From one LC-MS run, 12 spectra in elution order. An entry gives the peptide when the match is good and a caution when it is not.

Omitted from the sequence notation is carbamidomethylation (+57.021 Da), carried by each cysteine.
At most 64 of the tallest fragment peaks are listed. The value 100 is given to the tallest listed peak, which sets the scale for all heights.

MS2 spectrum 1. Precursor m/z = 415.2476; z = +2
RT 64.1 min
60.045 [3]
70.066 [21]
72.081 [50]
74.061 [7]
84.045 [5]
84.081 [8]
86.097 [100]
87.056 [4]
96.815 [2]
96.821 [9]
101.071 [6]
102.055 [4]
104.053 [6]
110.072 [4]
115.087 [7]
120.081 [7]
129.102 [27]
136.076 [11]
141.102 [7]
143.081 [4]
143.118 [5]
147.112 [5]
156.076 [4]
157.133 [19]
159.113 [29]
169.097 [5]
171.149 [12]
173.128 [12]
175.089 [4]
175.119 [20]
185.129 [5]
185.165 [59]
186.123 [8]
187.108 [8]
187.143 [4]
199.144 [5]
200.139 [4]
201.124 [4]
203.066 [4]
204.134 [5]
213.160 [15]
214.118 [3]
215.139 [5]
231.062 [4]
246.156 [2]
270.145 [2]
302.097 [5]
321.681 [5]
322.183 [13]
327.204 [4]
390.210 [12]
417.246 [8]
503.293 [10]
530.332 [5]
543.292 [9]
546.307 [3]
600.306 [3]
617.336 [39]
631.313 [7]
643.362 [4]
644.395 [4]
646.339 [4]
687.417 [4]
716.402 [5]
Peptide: LVNLSQR 99%
Labelled peaks: 86.097: imm(L/I) | 185.165: a2 | 72.081: imm(V) | 617.336: y5 | 175.119: y1 | 213.160: b2 | 390.210: y3 | 173.128: int(LS-28) | 503.293: y4 | 186.123: int(VN-28) | 101.071: imm(Q) | 716.402: y6 | 84.045: imm(Q-17) | 201.124: int(LS) | 87.056: imm(N) | 327.204: b3 | 214.118: int(VN) | 60.045: imm(S) | 600.306: y5-17

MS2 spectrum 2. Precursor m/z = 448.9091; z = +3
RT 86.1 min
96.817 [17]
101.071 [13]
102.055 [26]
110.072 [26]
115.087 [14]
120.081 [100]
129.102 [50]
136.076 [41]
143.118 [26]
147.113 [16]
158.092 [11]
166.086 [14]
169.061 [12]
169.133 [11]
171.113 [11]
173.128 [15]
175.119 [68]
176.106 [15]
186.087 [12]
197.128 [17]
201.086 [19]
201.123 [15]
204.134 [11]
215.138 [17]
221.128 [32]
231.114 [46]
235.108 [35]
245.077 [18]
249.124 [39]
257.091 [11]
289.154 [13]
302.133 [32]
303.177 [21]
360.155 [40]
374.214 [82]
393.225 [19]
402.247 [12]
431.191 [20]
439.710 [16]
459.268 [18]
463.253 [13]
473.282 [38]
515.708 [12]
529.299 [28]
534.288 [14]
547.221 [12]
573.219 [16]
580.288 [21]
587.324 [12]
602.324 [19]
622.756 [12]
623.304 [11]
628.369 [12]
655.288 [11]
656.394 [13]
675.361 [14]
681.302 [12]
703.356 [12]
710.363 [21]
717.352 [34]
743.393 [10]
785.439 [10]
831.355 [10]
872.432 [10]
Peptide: SKEALVDEVAQR 98%
Labelled peaks: 374.214: y3 | 175.119: y1 | 473.282: y4 | 717.352: y6 | 529.299: b5 | 102.055: imm(E) | 303.177: y2 | 602.324: y5 | 101.071: imm(Q) | 628.369: b6 | 158.092: y1-17 | 743.393: b7 | 872.432: b8

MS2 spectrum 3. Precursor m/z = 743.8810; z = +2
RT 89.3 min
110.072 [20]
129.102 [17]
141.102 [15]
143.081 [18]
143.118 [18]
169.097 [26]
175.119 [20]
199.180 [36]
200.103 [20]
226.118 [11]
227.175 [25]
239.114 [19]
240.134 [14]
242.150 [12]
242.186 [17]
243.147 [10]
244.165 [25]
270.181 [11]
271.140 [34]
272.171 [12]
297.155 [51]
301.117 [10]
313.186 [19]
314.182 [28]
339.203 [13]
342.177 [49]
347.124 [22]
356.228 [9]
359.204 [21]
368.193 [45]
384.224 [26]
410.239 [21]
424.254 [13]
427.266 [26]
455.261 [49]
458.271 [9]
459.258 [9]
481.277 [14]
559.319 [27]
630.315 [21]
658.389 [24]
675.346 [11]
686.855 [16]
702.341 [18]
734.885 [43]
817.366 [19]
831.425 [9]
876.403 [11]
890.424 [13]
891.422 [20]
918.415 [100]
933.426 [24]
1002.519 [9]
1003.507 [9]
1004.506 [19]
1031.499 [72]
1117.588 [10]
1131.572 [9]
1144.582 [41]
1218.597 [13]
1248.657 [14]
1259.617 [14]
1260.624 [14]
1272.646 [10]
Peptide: HTFVVDADGKLER 65%
Labelled peaks: 734.885: parent-18^2 | 110.072: imm(H) | 175.119: y1 | 239.114: b2 | 1248.657: y11 | 1002.519: y9

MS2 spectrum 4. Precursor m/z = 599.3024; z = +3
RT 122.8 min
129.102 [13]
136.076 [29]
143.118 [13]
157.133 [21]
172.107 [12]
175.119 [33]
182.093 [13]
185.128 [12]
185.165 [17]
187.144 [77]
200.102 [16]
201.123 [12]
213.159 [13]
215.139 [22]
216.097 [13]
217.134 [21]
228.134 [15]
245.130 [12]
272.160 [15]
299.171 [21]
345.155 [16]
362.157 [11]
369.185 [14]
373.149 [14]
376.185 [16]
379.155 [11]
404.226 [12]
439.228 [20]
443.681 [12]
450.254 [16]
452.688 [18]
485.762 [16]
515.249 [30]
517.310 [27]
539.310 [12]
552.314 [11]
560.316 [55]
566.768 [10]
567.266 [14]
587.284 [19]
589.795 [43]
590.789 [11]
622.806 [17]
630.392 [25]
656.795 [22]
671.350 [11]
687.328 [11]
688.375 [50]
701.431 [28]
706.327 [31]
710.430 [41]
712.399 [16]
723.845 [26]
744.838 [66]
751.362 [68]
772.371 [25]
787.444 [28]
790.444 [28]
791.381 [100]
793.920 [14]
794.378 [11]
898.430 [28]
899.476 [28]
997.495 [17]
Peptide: TLGLVDELGDEDHARR 90%
Labelled peaks: 791.381: y14^2 | 187.144: a2 | 175.119: y1 | 706.327: y12^2 | 215.139: b2 | 656.795: y11^2 | 272.160: b3 | 539.310: y4

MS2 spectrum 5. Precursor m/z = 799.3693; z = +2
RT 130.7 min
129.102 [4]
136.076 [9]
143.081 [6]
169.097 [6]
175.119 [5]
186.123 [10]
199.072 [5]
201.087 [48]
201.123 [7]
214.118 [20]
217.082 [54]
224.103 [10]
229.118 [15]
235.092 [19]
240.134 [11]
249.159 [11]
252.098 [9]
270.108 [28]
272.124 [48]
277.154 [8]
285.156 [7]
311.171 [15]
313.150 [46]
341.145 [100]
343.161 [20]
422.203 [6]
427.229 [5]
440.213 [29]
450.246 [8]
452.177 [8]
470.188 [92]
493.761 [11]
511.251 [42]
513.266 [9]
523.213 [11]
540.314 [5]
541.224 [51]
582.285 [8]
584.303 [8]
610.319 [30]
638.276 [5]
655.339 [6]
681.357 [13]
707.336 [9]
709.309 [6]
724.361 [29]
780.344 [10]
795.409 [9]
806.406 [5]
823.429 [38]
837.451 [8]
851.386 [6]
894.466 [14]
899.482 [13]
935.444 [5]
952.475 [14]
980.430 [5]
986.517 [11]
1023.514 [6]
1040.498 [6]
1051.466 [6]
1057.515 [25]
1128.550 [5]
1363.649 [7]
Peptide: (pyro)-QSAAEAPAAAEAVNVES 99%
Labelled peaks: 341.145: b4 | 470.188: b5 | 217.082: y2-18 | 541.224: b6 | 201.087: int(AE) | 272.124: int(AAE) | 313.150: a4 | 511.251: int(PAAAEA) | 440.213: int(PAAAE) | 270.108: b3 | 1057.515: y11 | 343.161: int(NVE) | 214.118: int(VN) | 235.092: y2 | 311.171: int(APAA) | 229.118: int(VE) | 523.213: b6-18 | 240.134: int(APA) | 780.344: b9 | 186.123: int(VN-28) | 252.098: b3-18 | 452.177: b5-18 | 285.156: int(AVN) | 201.123: int(VE-28) | 1363.649: b15 | 709.309: b8 | 851.386: b10 | 1051.466: b12 | 143.081: int(AA) | 169.097: int(AP) | 199.072: b2 | 1128.550: y12 | 638.276: b7 | 980.430: b11

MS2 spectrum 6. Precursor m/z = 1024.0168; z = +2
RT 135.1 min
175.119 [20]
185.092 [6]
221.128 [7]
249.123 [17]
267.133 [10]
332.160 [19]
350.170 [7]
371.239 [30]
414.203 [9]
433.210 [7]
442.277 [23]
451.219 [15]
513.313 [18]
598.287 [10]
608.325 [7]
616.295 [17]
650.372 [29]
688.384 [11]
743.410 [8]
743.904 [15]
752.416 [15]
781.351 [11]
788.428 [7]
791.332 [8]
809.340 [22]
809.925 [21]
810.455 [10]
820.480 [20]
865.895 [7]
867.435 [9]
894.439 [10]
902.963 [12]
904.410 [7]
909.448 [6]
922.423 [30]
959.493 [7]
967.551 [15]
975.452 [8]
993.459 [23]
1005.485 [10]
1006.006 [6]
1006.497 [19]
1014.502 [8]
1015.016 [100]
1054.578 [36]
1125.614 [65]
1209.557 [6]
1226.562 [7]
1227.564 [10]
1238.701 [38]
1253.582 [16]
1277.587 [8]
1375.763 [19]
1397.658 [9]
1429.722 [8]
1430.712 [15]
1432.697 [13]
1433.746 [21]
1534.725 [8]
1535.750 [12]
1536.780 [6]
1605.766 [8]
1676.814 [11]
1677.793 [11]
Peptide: ELADDQHLASFGIHAAPVR 99%
Labelled peaks: 1015.016: parent-18^2 | 1125.614: y11 | 1238.701: y12 | 1054.578: y10 | 922.423: b8 | 371.239: y3 | 650.372: y6 | 993.459: b9 | 442.277: y4 | 809.340: b7 | 809.925: y15^2 | 820.480: y8 | 175.119: y1 | 1375.763: y13 | 513.313: y5 | 752.416: y14^2 | 743.904: y14-17^2 | 967.551: y9 | 902.963: y17^2 | 688.384: y13^2 | 1676.814: b16 | 781.351: a7 | 894.439: y17-17^2 | 1227.564: b11 | 1397.658: b13 | 867.435: y16^2 | 1534.725: b14 | 791.332: b7-18 | 743.410: y14-18^2 | 1605.766: b15 | 975.452: b9-18 | 959.493: y18^2 | 904.410: b8-18 | 1209.557: b11-18

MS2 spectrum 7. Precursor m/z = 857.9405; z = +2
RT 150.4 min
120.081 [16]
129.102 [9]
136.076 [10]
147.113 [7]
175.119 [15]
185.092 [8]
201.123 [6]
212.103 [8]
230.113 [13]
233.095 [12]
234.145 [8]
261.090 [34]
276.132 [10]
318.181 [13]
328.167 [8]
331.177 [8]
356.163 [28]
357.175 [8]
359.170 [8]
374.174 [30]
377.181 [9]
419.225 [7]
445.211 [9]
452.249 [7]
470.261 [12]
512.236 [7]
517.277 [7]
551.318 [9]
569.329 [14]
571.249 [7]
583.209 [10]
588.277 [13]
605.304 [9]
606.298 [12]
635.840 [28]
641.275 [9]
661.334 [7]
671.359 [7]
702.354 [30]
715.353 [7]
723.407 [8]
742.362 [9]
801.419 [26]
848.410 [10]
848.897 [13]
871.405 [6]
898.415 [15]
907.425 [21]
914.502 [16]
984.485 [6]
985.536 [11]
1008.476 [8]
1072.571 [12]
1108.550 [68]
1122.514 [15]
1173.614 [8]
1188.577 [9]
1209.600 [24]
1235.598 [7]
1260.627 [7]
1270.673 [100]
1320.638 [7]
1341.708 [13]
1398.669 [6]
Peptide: EMLAPTSAIVGQGLGDR 99%
Labelled peaks: 1270.673: y13 | 261.090: b2 | 374.174: b3 | 702.354: y7 | 356.163: b3-18 | 635.840: y13^2 | 801.419: y8 | 914.502: y9 | 175.119: y1 | 569.329: int(PTSAIV) | 1341.708: y14 | 233.095: a2 | 1072.571: y11 | 470.261: int(PTSAI) | 985.536: y10 | 445.211: b4 | 357.175: int(APTS) | 1173.614: y12 | 517.277: y5 | 671.359: y14^2

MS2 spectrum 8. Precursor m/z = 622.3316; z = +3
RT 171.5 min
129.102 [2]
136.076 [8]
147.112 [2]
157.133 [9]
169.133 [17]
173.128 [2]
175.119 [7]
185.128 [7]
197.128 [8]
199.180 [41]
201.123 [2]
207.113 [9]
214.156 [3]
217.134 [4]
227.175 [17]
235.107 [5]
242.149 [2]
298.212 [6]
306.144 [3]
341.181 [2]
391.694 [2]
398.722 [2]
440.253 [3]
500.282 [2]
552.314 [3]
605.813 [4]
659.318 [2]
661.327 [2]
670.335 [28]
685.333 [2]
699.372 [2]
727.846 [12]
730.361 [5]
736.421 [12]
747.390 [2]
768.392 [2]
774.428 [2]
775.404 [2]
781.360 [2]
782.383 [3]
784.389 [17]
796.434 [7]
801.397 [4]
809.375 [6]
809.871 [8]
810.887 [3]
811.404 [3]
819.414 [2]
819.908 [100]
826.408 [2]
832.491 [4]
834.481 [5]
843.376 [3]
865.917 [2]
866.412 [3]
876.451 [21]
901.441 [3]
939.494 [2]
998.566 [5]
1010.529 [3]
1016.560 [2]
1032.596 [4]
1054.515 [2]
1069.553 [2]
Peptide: LLALDEREEPFTLYR 99%
Labelled peaks: 819.908: y13^2 | 199.180: a2 | 670.335: y10^2 | 876.451: y14^2 | 227.175: b2 | 784.389: y12^2 | 727.846: y11^2 | 157.133: int(LA-28) | 136.076: imm(Y) | 175.119: y1 | 796.434: y6 | 185.128: int(LA) | 298.212: b3 | 605.813: y9^2 | 552.314: y4 | 398.722: y6^2 | 1069.553: b9 | 661.327: y10-18^2 | 1054.515: y8

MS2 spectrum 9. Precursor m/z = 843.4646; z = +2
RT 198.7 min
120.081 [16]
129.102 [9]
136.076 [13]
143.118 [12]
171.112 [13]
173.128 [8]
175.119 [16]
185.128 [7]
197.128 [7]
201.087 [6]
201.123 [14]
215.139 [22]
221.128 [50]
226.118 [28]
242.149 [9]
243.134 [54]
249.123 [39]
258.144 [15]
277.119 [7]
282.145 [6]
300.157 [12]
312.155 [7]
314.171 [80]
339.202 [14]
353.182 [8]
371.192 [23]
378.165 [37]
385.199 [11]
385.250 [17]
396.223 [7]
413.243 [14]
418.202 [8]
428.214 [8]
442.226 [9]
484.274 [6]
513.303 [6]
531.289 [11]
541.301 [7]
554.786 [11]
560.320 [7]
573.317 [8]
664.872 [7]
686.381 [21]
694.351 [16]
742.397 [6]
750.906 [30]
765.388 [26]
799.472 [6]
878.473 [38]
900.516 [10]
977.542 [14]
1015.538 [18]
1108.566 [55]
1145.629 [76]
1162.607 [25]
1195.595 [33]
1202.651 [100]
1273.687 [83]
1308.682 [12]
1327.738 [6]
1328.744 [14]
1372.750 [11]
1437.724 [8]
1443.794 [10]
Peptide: IEAVAGPAVLAYLNER 99%
Labelled peaks: 1202.651: y11 | 1273.687: y12 | 314.171: b3 | 1145.629: y10 | 243.134: b2 | 878.473: y7 | 226.118: int(AGP) | 765.388: y6 | 371.192: int(EAVA) | 215.139: a2 | 694.351: y5 | 175.119: y1 | 413.243: b4 | 977.542: y8 | 136.076: imm(Y) | 171.112: int(AV) | 300.157: int(EAV) | 143.118: int(AV-28) | 1372.750: y13 | 531.289: y4 | 1443.794: y14 | 242.149: int(AVA) | 418.202: y3 | 573.317: y10^2 | 185.128: int(LA) | 541.301: b6 | 282.145: int(EAV-18) | 513.303: a6 | 201.087: int(EA) | 484.274: b5

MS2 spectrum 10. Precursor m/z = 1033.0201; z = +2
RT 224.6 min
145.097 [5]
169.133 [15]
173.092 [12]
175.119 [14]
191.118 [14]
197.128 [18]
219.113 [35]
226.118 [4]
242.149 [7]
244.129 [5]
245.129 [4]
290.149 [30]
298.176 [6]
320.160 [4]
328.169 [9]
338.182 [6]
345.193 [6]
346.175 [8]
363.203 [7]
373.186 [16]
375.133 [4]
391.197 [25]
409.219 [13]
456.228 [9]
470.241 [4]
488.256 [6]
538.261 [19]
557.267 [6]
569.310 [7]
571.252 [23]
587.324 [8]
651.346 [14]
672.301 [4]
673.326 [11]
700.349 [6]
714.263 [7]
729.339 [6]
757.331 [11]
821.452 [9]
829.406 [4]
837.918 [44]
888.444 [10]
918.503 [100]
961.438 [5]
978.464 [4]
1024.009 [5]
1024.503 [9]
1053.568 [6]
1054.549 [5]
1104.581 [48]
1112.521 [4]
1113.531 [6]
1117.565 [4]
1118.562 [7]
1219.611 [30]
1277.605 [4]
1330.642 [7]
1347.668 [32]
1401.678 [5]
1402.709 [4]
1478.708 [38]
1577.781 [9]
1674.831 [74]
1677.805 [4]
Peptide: FAATPVMQDWPGLIEAYR 90%
Labelled peaks: 918.503: y8 | 1674.831: y14 | 1104.581: y9 | 837.918: y14^2 | 1478.708: y12 | 219.113: b2 | 1347.668: y11 | 1219.611: y10 | 290.149: b3 | 391.197: b4 | 571.252: int(PVMQD) | 538.261: y4 | 197.128: int(PV) | 373.186: b4-18 | 169.133: int(PV-28) | 651.346: y5 | 175.119: y1 | 191.118: a2 | 409.219: y3 | 173.092: int(AT) | 757.331: int(PVMQDW) | 888.444: y15^2 | 821.452: y7 | 328.169: int(PVM) | 456.228: int(PVMQ) | 1024.503: parent-17^2 | 1577.781: y13 | 587.324: b6 | 1330.642: y11-17 | 363.203: a4 | 569.310: b6-18 | 338.182: y2 | 700.349: b7-18 | 298.176: int(TPV) | 1024.009: parent-18^2 | 244.129: int(AAT) | 145.097: int(AT-28) | 961.438: b9 | 375.133: int(MQD) | 226.118: int(AAT-18) | 470.241: b5-18

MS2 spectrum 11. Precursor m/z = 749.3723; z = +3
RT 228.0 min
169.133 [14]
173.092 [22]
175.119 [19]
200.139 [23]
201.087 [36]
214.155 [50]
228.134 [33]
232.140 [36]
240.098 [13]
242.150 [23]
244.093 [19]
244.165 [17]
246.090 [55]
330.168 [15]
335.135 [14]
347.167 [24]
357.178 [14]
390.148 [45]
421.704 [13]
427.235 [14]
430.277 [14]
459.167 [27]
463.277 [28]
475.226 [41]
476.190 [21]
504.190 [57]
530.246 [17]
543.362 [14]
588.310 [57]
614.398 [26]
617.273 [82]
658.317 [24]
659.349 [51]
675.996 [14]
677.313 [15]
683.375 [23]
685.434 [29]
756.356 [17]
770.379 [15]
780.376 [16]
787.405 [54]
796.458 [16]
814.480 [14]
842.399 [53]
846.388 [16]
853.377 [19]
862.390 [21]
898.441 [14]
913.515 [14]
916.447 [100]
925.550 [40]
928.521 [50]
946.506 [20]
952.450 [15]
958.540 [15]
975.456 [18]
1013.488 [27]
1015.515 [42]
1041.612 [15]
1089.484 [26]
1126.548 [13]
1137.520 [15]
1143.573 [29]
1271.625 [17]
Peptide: AETDLFNALQQVEQALQDGR 99%
Labelled peaks: 916.447: y8 | 588.310: y5 | 787.405: y7 | 659.349: y6 | 1015.515: y9 | 475.226: y4 | 232.140: y2 | 201.087: b2 | 1143.573: y10 | 347.167: y3 | 173.092: a2 | 862.390: b8 | 175.119: y1 | 1271.625: y11 | 530.246: b5 | 330.168: int(TDL) | 770.379: y7-17 | 677.313: b6 | 357.178: int(QVE) | 898.441: y8-18 | 1126.548: y10-17

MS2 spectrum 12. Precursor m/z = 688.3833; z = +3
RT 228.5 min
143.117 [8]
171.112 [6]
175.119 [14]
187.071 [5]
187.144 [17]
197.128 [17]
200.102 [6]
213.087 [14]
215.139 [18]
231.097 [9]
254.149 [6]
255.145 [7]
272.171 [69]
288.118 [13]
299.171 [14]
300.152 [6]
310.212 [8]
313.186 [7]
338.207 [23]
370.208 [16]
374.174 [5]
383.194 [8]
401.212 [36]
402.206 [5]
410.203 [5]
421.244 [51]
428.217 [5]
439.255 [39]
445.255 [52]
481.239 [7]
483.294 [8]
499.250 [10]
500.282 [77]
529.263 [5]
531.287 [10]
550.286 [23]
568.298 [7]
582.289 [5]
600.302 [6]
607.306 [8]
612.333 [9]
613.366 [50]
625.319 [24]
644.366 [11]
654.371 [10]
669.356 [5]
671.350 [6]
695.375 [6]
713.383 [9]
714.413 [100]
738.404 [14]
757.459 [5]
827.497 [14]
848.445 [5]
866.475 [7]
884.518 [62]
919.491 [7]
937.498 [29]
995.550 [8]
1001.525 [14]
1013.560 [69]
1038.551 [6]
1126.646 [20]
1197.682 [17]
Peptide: (pyro)-QLLTEGLQAIEGITLVEPR 99%
Labelled peaks: 714.413: y6 | 500.282: y4 | 272.171: y2 | 1013.560: y9 | 884.518: y8 | 421.244: b4-18 | 613.366: y5 | 439.255: b4 | 401.212: y3 | 937.498: b9 | 625.319: b6 | 550.286: b5-18 | 338.207: b3 | 1126.646: y10 | 215.139: int(LT) | 197.128: a2 | 1197.682: y11 | 187.144: int(LT-28) | 370.208: int(GLQA) | 213.087: int(TE-18) | 738.404: b7 | 175.119: y1 | 827.497: y7 | 299.171: int(GLQ) | 288.118: int(TEG) | 654.371: y12-18^2 | 231.097: int(TE) | 310.212: a3 | 607.306: b6-18 | 143.117: int(GL-28) | 995.550: y9-18 | 919.491: b9-18 | 313.186: int(LQA) | 568.298: b5 | 255.145: y2-17 | 300.152: int(EGL) | 200.102: int(QA) | 171.112: int(GL) | 848.445: b8-18 | 428.217: int(EGLQ) | 187.071: int(EG)

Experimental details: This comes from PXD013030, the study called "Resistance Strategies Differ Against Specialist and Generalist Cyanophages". Proteolytic enzyme: trypsin. Spectra were recorded on Q Exactive using HCD fragmentation.